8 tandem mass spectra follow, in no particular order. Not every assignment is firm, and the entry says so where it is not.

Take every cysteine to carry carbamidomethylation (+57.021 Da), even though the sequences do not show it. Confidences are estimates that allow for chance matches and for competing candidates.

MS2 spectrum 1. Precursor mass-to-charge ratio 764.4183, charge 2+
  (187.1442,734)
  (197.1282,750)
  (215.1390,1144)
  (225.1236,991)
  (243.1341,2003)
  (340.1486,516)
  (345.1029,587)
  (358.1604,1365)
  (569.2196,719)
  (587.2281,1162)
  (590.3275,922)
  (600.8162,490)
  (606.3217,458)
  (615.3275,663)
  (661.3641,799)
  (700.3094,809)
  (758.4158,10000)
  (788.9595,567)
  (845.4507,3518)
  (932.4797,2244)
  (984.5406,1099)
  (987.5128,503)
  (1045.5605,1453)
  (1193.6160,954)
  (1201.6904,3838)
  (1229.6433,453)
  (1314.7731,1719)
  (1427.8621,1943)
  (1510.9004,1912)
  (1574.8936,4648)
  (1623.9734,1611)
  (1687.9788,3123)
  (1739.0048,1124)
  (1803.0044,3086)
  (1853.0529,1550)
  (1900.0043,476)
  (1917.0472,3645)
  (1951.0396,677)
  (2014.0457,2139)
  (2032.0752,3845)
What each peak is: nothing assigned
Candidate: not identified
Observed mass: 1526.822 Da

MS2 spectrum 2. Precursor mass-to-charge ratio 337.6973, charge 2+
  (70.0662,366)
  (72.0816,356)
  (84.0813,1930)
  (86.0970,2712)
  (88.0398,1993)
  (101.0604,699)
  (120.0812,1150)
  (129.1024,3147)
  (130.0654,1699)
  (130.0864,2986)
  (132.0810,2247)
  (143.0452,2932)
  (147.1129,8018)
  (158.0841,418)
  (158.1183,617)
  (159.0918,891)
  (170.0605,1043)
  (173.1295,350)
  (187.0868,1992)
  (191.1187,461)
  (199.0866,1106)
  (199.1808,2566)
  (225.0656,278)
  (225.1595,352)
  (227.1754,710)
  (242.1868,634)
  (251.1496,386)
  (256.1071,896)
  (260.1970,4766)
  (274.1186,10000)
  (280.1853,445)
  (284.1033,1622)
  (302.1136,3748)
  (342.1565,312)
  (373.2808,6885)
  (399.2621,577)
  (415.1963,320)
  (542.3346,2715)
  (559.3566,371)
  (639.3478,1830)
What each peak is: nothing assigned
Candidate: unknown
Observed mass: 673.380 Da

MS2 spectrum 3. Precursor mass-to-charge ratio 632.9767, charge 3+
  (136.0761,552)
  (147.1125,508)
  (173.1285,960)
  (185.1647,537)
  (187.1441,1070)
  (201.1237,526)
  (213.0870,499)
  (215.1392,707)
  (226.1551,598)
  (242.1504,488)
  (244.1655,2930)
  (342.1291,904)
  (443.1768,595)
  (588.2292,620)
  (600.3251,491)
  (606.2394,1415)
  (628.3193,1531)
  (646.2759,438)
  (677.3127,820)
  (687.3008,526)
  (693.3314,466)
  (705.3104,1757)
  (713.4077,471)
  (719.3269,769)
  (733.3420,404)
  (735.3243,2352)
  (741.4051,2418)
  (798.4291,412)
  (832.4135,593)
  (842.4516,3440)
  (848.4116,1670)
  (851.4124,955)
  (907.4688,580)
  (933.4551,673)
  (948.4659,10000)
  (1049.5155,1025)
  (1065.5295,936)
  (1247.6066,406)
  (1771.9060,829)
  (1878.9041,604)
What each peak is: nothing assigned
Candidate: no reliable match
Observed mass: 1895.908 Da

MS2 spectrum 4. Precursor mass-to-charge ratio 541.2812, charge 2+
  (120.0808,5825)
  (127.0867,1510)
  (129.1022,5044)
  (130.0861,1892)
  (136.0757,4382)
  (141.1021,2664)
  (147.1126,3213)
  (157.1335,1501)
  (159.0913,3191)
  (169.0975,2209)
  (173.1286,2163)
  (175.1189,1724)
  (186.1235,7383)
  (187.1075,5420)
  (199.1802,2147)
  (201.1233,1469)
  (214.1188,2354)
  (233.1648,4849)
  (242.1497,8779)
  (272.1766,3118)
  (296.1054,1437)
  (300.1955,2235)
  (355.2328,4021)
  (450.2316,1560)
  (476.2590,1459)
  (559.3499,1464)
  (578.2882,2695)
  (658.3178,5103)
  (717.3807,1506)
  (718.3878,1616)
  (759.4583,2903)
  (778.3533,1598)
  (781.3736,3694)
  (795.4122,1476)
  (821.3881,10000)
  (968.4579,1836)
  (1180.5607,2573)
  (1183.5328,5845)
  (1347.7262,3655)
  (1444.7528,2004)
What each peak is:
- F immonium, 120.0808
- W immonium, 159.0913
- y1, 175.1189
- a2, 233.1648
- y4, 450.2316
- y5, 578.2882
- y7, 821.3881
- y8, 968.4579
Candidate: LFGWQSSTR - fairly high
Theoretical neutral mass: 1080.5352 Da
Observed mass: 1080.548 Da

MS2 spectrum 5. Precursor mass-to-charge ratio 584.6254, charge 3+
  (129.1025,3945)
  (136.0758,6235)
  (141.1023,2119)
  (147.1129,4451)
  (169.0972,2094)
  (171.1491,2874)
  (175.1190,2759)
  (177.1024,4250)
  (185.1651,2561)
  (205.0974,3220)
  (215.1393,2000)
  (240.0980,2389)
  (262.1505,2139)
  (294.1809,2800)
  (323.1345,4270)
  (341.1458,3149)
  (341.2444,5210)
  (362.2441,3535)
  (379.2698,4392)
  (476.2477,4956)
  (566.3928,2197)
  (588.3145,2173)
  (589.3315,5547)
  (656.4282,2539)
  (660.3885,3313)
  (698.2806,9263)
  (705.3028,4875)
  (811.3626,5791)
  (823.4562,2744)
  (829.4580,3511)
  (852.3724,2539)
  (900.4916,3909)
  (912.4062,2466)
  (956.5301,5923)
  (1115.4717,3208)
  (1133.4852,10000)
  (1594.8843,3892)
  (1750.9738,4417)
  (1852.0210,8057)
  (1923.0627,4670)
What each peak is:
- y1-H2O, 129.1025
- y1, 147.1129
- b3-H2O^2, 175.1190
- y7, 705.3028
- b7, 829.4580
- y8, 852.3724
- b8, 900.4916
Candidate: IRPSLFDAFGDDSSPK - fairly high
Theoretical neutral mass: 1750.8526 Da
Observed mass: 1750.854 Da

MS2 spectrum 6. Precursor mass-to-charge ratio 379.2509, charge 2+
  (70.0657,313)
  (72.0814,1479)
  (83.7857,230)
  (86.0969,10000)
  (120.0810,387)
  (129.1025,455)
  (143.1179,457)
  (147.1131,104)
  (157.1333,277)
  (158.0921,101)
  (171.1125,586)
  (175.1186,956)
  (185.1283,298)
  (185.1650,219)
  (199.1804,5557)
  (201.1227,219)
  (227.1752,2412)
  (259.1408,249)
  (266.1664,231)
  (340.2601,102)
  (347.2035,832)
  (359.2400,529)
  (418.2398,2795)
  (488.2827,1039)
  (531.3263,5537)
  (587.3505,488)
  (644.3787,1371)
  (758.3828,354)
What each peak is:
- L/I immonium, 86.0969
- int LA-CO, 157.1333
- y1-NH3, 158.0921
- y1, 175.1186
- int LA, 185.1283
- a2, 199.1804
- b2, 227.1752
- y2-NH3, 259.1408
- y5^2, 266.1664
- b3, 340.2601
- y3, 347.2035
- y4, 418.2398
- y5, 531.3263
Candidate: LLLAATR - medium
Observed mass: 756.487 Da

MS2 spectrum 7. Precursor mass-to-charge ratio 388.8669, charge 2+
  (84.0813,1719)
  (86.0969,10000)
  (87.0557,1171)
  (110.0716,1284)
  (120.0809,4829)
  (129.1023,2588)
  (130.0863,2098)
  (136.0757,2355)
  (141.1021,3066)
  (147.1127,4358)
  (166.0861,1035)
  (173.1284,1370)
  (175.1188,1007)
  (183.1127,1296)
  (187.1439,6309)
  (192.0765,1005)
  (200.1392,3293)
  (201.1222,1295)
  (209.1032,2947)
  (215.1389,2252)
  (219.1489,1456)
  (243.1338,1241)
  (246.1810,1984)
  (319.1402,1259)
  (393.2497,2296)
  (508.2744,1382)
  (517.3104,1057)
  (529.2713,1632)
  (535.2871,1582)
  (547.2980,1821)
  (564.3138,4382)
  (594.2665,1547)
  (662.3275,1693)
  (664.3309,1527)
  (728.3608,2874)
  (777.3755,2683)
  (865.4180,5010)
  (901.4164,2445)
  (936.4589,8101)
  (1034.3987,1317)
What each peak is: nothing assigned
Candidate: unknown
Observed mass: 775.719 Da

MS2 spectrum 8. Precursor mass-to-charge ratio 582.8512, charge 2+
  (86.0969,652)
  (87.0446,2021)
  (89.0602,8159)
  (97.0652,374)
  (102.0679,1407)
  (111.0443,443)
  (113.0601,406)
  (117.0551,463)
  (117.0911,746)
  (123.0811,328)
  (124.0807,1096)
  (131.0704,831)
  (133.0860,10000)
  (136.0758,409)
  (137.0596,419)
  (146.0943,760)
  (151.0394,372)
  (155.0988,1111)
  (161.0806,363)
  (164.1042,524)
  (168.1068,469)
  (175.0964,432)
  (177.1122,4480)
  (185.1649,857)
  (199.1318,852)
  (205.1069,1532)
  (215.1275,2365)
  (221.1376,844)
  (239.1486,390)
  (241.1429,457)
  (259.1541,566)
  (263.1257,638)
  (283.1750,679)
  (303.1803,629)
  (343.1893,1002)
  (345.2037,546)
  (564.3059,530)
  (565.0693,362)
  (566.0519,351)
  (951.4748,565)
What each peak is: nothing assigned
Candidate: no confident match
Observed mass: 1163.688 Da

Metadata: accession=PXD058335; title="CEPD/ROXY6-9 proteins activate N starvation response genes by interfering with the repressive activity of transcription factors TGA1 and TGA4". The sample comes from Arabidopsis thaliana. The sample was digested using trypsin. Instrument used: Q Exactive HF. These are deconvoluted peaks, so an ion of higher charge, the precursor included, can appear at its 1+ m/z.